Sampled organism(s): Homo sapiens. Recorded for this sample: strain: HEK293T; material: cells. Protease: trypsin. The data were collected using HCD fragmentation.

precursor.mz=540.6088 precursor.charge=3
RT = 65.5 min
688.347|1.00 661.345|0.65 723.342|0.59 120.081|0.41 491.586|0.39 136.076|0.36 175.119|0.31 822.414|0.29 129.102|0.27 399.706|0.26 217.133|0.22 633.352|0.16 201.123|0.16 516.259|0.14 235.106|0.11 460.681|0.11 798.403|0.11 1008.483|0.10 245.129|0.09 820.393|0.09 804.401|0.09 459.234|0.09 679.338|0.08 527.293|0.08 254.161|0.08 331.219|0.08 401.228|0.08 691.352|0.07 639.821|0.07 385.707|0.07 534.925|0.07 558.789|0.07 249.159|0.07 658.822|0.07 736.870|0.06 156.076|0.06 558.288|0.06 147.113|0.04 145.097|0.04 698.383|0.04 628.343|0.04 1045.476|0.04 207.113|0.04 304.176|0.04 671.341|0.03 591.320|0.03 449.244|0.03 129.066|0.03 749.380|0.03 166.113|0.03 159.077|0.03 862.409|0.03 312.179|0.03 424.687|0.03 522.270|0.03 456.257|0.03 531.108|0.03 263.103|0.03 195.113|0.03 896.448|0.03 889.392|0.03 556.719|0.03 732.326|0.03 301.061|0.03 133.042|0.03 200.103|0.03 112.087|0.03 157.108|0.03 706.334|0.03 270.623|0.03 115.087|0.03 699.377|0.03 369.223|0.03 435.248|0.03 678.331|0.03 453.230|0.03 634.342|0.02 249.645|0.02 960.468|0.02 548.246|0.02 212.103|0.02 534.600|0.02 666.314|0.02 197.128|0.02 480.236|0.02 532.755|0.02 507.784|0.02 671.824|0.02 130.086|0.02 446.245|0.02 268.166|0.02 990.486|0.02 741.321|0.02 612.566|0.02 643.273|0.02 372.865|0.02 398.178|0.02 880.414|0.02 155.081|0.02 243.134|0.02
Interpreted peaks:
| m/z | ion |
|---|---|
| 112.087 | imm(R-NH3) |
| 120.081 | imm(F) |
| 136.076 | imm(Y) |
| 157.108 | y1-H2O |
| 175.119 | y1 |
| 249.645 | b4^2 |
| 304.176 | b2 |
| 399.706 | b6^2 |
| 401.228 | b3 |
| 449.244 | b7^2 |
| 480.236 | y8^2 |
| 534.600 | precursor-H2O^3 |
| 534.925 | precursor-NH3^3 |
| 633.352 | a5 |
| 658.822 | y11^2 |
| 661.345 | b5 |
| 666.314 | y5 |
| 723.342 | y6 |
| 798.403 | b6 |
| 804.401 | y7-H2O |
| 822.414 | y7 |
Ranking:
* RFPPYHVGQTFDR (prob. 90%)
Modifications: none
Elemental formula: C75H106N22O19
Calculated mass: 1618.8005 Da
Error: +2.5 ppm
Bond coverage: 8 of 12
Precursor neutral mass: 1618.805 Da